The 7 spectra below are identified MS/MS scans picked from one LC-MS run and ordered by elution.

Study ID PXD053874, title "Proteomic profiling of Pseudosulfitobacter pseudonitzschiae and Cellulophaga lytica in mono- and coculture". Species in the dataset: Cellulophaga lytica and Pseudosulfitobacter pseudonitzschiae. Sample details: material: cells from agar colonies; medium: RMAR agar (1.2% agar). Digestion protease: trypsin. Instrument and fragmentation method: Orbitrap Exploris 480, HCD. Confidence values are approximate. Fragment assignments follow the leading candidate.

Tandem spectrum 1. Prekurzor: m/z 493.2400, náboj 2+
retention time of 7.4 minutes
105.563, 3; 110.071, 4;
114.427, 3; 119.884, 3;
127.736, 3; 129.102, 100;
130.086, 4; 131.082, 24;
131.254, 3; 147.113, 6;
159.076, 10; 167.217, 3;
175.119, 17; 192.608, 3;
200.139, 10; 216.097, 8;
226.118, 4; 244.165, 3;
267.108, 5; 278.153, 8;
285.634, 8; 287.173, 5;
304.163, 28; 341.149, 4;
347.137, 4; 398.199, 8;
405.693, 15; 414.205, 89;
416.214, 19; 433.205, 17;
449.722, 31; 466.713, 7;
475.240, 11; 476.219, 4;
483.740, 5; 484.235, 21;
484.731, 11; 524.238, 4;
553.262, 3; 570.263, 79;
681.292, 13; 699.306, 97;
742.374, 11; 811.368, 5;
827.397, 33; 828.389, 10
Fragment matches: y1 at 175.119, y2 at 304.163, y3 at 433.205, y4 at 570.263, y4(2+) at 285.634, y5 at 699.306, y6 at 827.397, y6(2+) at 414.205, y7(2+) at 449.722, b2 at 159.076, b3 at 287.173, b4 at 416.214, y5-H2O at 681.292, y5-H2O(2+) at 341.149, y6-NH3(2+) at 405.693, b4-H2O at 398.199, a2 at 131.082, precursor-H2O(2+) at 484.235, precursor-NH3(2+) at 484.731, int. AK at 200.139, int. EH at 267.108, immonium H at 110.071
Likeliest peptide: SAKEHEER
Estimated confidence: very high
Species: Cellulophaga lytica

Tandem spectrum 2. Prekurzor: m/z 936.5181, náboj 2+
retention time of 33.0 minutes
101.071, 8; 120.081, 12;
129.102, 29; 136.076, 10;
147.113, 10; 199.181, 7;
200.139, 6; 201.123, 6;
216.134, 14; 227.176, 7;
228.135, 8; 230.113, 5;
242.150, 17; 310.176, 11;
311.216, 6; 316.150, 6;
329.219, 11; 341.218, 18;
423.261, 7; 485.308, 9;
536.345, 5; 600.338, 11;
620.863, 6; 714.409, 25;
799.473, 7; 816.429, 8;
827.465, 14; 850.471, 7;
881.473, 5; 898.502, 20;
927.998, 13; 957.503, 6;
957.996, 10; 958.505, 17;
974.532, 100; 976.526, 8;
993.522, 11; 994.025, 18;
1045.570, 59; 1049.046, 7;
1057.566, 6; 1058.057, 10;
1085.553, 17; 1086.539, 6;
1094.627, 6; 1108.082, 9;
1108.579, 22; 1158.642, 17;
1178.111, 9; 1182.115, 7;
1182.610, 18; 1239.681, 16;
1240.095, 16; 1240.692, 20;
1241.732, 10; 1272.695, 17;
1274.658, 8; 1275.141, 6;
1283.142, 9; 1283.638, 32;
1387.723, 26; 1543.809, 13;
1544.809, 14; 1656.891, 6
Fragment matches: y6 at 714.409, y8 at 974.532, y9 at 1045.570, y10 at 1158.642, y11 at 1272.695, y12 at 1387.723, y14 at 1543.809, y15 at 1656.891, b2 at 216.134, b3 at 329.219, b5 at 485.308, b6 at 600.338, b8 at 827.465, b9 at 898.502, y8-NH3 at 957.503, b9-NH3 at 881.473, a8 at 799.473, precursor-NH3(2+) at 927.998, int. NI-CO at 200.139, int. LS at 201.123, int. NI at 228.135, immonium Y at 136.076, y14 M+1 at 1544.809
Likeliest peptide: SKLGVDNIAPYPLELSR
Estimated confidence: very high
Species: Cellulophaga lytica

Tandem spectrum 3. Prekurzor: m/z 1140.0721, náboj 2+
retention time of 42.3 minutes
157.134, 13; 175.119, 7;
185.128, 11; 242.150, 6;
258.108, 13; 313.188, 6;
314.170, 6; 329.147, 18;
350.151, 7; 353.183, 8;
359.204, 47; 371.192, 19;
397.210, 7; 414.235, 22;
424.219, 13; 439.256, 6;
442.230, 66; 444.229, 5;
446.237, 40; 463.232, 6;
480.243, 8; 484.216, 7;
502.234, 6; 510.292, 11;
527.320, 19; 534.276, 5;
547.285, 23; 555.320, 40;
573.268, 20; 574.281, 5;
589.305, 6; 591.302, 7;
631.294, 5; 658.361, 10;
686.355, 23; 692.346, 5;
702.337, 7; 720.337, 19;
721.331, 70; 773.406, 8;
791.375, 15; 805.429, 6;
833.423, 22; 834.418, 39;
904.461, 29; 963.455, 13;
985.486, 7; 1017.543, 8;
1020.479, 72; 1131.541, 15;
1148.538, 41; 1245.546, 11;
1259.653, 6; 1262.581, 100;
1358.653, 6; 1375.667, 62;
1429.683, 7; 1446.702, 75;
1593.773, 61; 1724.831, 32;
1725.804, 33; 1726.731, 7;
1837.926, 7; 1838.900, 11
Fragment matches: y1 at 175.119, y3 at 359.204, y4 at 446.237, y5 at 547.285, y6 at 721.331, y7 at 834.418, y8 at 963.455, y9 at 1020.479, y10 at 1148.538, y11 at 1262.581, y12 at 1375.667, y13 at 1446.702, y14 at 1593.773, b2 at 185.128, b3 at 314.170, b4 at 371.192, b5 at 442.230, b6 at 555.320, b7 at 686.355, b8 at 833.423, b9 at 904.461, b10 at 1017.543, b12 at 1259.653, y11-NH3 at 1245.546, y13-NH3 at 1429.683, b4-H2O at 353.183, b5-H2O at 424.219, a2 at 157.134, a5 at 414.235, a6 at 527.320, a7 at 658.361, a8 at 805.429, precursor-NH3(2+) at 1131.541, int. GAL at 242.150, int. EGA at 258.108
Likeliest peptide: AIEGALMFALNQGEIC[+71.0371]TSPSR
Estimated confidence: high
Species: Cellulophaga lytica

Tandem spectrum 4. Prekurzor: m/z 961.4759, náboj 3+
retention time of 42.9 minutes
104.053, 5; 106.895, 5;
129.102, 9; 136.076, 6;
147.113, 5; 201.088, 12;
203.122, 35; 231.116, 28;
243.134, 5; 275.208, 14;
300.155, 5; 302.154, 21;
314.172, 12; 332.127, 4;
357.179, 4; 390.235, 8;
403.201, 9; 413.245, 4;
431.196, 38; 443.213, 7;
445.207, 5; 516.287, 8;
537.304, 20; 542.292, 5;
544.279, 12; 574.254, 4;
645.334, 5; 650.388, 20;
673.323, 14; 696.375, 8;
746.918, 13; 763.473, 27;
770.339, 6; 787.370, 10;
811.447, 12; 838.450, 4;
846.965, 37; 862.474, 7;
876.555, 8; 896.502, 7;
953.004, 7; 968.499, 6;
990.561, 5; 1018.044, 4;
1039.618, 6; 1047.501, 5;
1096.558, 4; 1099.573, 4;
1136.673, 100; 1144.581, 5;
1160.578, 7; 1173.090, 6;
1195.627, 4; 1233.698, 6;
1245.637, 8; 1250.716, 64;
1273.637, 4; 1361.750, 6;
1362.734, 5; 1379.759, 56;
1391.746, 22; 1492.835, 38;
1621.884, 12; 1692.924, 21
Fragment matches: y1 at 147.113, y9 at 1096.558, y10 at 1195.627, y12 at 1391.746, y12(2+) at 696.375, y17(2+) at 968.499, y18(2+) at 1018.044, y19(2+) at 1099.573, y20(2+) at 1173.090, y1-H2O at 129.102, immonium Y at 136.076
Likeliest peptide: TSDSFFYVSENLTPVVDETKVEFTK
Estimated confidence: high
Species: Cellulophaga lytica
Further peaks fit a co-eluting peptide: MVAELENPYILLFDKK (2+, m/z 962.02): b2 at 231.116, y2 at 275.208, b3 at 302.154, y3 at 390.235, b4 at 431.196, y4 at 537.304, b5 at 544.279, y5 at 650.388, b6 at 673.323, y6 at 763.473, b7 at 787.370, y7 at 876.555, y8 at 1039.618, y9 at 1136.673, y10 at 1250.716, y11 at 1379.759, y13 at 1621.884, y14 at 1692.924

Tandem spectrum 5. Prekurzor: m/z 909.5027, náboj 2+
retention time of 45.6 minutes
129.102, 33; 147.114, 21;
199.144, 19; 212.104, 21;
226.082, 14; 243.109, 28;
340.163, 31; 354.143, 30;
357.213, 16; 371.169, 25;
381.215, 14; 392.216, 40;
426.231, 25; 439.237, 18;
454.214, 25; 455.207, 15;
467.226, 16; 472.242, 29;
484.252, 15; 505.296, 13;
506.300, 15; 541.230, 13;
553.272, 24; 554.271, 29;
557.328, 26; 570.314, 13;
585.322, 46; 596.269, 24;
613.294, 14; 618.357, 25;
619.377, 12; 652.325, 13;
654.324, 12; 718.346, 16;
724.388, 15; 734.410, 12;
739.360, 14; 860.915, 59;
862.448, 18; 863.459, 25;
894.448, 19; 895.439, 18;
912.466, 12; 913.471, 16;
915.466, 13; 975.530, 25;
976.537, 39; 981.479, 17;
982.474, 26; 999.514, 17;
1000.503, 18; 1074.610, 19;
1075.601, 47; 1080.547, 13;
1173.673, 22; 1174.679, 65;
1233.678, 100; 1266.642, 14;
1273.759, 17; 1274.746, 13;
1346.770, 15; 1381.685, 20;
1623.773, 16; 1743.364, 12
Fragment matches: y1 at 147.114, y6 at 618.357, y11 at 1233.678, y12 at 1346.770, b3 at 357.213, b4 at 472.242, b5 at 585.322, y1-H2O at 129.102, b4-NH3 at 455.207, a5 at 557.328
Likeliest peptide: KLDDIPYELIGELATK
Estimated confidence: high
Species: Cellulophaga lytica
Further peaks fit a co-eluting peptide: QNQIEGQLSPNQNVVVIEDLISTGK (3+, m/z 908.48): b2 at 243.109, b3 at 371.169, y4 at 392.216, b4 at 484.252, y5 at 505.296, b5 at 613.294, y10 at 1074.610, y11 at 1173.673

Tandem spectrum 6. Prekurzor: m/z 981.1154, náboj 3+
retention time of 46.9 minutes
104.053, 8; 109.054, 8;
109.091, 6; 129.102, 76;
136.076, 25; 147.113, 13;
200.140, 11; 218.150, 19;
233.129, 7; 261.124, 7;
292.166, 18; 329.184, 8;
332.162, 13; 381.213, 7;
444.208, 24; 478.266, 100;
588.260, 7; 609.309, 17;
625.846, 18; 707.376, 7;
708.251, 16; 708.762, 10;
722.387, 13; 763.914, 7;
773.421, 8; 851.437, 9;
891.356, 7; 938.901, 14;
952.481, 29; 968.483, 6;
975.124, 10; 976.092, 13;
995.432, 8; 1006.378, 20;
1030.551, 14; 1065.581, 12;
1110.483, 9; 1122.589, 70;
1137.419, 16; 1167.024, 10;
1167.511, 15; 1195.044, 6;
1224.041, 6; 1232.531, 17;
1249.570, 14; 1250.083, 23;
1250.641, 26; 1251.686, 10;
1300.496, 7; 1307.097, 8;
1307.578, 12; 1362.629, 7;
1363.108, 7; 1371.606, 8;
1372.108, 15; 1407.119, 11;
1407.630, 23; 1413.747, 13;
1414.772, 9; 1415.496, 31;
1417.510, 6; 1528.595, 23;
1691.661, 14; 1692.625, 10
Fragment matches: y1 at 147.113, y2 at 218.150, y3 at 381.213, y4 at 478.266, y5 at 609.309, y6 at 722.387, y7 at 851.437, y8 at 952.481, y9 at 1065.581, y10 at 1122.589, y11(2+) at 625.846, y12 at 1413.747, y12(2+) at 707.376, y13(2+) at 763.914, y16(2+) at 968.483, y21(2+) at 1249.570, y22(2+) at 1307.097, y23(2+) at 1371.606, y24(2+) at 1407.119, b2 at 200.140, b3 at 329.184, b4 at 444.208, b6 at 588.260, b8 at 891.356, b9 at 1006.378, b10 at 1137.419, b11 at 1300.496, b12 at 1415.496, b12(2+) at 708.251, b13 at 1528.595, b14 at 1691.661, b16(2+) at 938.901, b17(2+) at 995.432, b19(2+) at 1110.483, b20(2+) at 1167.024, b21(2+) at 1232.531, y1-H2O at 129.102, y23-NH3(2+) at 1363.108, b21-NH3(2+) at 1224.041, precursor-H2O(3+) at 975.124, int. PY-CO at 233.129, int. PY at 261.124, int. YK at 292.166, int. PYA at 332.162, immonium M at 104.053, immonium Y at 136.076, y23(2+) M+1 at 1372.108, y24(2+) M+1 at 1407.630
Likeliest peptide: KAEDGSC[+71.0371]EDMYDIYKGITELMPYAK
Estimated confidence: high
Species: Cellulophaga lytica

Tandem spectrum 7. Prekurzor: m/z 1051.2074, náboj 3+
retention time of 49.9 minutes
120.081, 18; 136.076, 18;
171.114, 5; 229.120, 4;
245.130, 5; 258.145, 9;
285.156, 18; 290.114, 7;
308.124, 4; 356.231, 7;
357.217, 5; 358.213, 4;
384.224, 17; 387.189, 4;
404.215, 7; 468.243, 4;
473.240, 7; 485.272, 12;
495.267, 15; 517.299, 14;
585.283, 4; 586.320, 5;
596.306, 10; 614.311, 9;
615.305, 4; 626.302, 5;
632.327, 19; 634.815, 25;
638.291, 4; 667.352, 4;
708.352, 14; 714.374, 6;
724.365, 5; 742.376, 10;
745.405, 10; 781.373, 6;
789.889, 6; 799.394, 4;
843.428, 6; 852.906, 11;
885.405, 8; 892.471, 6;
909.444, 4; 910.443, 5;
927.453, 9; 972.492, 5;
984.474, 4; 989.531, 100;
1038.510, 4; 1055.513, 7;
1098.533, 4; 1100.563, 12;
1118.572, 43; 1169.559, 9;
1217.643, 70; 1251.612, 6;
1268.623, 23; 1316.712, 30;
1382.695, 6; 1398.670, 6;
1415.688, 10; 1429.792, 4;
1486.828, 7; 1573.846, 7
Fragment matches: y3 at 404.215, y4 at 517.299, y5 at 632.327, y6 at 745.405, y7 at 892.471, y8 at 989.531, y8(2+) at 495.267, y9 at 1118.572, y10 at 1217.643, y11 at 1316.712, y12 at 1429.792, y13 at 1486.828, y14 at 1573.846, b2 at 171.114, b3 at 285.156, b4 at 384.224, b5 at 485.272, b6 at 614.311, b7 at 742.376, b8 at 799.394, b9 at 927.453, b10 at 984.474, b11 at 1055.513, b12 at 1169.559, b13 at 1268.623, b14 at 1415.688, y2-H2O at 258.145, y3-NH3 at 387.189, y5-NH3 at 615.305, y9-H2O at 1100.563, b5-NH3 at 468.243, b6-H2O at 596.306, b7-H2O at 724.365, b9-H2O at 909.444, b14-NH3 at 1398.670, a4 at 356.231, a6 at 586.320, a7 at 714.374, int. VE at 229.120, int. PF at 245.130, int. YSG-H2O at 290.114, int. YSG at 308.124, int. PFI at 358.213, int. VEPF at 473.240, immonium F at 120.081, immonium Y at 136.076, b9-H2O M+1 at 910.443
Likeliest peptide: GINVTEQGQGANVFYSGLVVEPFIDLQEK
Estimated confidence: very high
Species: Cellulophaga lytica